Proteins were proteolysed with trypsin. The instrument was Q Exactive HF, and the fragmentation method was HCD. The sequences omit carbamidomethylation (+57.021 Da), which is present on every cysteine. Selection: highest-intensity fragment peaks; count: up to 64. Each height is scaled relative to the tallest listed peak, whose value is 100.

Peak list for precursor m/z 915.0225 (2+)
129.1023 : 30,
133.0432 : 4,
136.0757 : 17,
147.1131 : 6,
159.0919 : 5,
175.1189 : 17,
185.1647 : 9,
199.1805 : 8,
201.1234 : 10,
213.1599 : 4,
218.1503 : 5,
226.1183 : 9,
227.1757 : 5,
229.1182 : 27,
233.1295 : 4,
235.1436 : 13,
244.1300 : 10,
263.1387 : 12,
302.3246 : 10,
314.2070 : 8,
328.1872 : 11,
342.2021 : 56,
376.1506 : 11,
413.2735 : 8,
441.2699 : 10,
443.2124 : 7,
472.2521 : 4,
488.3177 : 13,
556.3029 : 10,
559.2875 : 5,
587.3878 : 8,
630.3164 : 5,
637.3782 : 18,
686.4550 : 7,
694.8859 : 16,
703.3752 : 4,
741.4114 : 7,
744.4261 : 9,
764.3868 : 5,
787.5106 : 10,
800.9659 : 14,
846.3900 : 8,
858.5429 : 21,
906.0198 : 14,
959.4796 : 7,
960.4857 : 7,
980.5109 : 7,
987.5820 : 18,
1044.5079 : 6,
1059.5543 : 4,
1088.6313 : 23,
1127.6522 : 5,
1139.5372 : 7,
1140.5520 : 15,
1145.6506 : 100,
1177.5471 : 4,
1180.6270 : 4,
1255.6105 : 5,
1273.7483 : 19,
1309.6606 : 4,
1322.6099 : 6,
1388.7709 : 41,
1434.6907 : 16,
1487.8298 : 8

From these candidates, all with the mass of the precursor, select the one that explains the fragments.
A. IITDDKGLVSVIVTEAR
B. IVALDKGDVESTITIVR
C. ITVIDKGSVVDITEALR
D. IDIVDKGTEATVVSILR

D

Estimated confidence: 0.99
Fragment assignments:
175.1189  y1
185.1647  internal-IV-CO
199.1805  internal-IL-CO
201.1234  a2
213.1599  internal-IV
227.1757  internal-IL
229.1182  b2
244.1300  internal-DK
314.2070  a3
328.1872  internal-DIV
342.2021  b3
413.2735  a4
441.2699  b4
443.2124  internal-DIVD
488.3177  y4
556.3029  b5
587.3878  y5
637.3782  y12^2
686.4550  y6
694.8859  y13^2
741.4114  b7
744.4261  y14^2
787.5106  y7
800.9659  y15^2
858.5429  y8
906.0198  parent-H2O^2
987.5820  y9
1088.6313  y10
1145.6506  y11
1273.7483  y12
1388.7709  y13
1487.8298  y14